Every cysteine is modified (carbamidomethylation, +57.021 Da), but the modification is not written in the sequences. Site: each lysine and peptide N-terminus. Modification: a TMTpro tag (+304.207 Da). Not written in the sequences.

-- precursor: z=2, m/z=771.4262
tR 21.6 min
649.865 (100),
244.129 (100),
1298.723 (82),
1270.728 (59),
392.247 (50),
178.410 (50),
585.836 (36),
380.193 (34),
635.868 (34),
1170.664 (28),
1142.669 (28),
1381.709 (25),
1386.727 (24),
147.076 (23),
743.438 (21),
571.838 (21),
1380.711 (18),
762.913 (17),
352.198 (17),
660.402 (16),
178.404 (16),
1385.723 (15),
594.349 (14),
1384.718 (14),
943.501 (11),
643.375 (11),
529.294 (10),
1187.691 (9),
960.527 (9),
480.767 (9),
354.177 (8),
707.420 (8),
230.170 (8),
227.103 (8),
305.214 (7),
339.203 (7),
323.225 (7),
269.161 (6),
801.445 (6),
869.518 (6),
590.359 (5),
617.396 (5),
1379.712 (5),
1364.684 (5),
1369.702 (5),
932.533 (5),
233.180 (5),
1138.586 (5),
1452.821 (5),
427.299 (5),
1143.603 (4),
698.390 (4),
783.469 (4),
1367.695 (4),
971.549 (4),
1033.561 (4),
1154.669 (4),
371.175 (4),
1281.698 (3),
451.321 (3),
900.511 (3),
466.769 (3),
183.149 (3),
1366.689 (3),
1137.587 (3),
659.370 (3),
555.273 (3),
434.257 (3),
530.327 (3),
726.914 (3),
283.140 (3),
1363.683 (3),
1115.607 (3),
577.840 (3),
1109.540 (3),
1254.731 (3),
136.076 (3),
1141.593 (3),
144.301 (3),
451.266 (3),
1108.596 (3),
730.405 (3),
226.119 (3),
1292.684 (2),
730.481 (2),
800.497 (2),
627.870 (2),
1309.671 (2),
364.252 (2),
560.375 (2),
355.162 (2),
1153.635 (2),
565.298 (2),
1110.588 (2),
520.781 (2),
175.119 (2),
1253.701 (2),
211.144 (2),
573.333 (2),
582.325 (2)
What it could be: {"ERPLCPLQPQ": 0.99}
Elemental formula: C61[13C]7H113N17[15N]2O19S
Calculated monoisotopic mass: 1540.8356 Da
Precursor mass error: +1.4 ppm
Explained intensity: 51%
Backbone bonds with an ion: 8 of 9
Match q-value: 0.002
Peptide ends: one end was not made by the enzyme
Order not shown by the fragments: P3-L4
Peak annotations: y1 147.076; int. PL-CO 183.149; int. PL 211.144; y2-H2O 226.119; y2-NH3 227.103; y2 244.129; whole tag 305.214; int. PLQ 339.203; y3-H2O 354.177; y3-NH3 355.162; int. PLC 371.175; b1 434.257; b5^2+ 480.767; b6-NH3^2+ 520.781; b6^2+ 529.294; y5-NH3 565.298; b2-NH3 573.333; y5 582.325; b7^2+ 585.836; b2 590.359; b8^2+ 649.865; b9^2+ 698.390; parent-NH3^2+ 762.913; b4-NH3 783.469; b4 800.497; a5 932.533; b5-NH3 943.501; b5 960.527; y9 1108.596; a7 1142.669; b7-NH3 1153.635; b7 1170.664; a8 1270.728; b8-NH3 1281.698; b8 1298.723

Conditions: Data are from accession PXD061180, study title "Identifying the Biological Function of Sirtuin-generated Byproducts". Organism of origin: Homo sapiens. The sample: strain: HCT116; material: cell lysate; extract: soluble fraction after 48-58 °C heat gradient; multiplexed treatments: water control, O-acetyl-ADP-ribose, ADP-ribose, nicotinamide, NAD, AMP (1 mM each). Proteolytic enzyme: trypsin. Spectra were acquired by HCD fragmentation; the instrument was Orbitrap Fusion Lumos.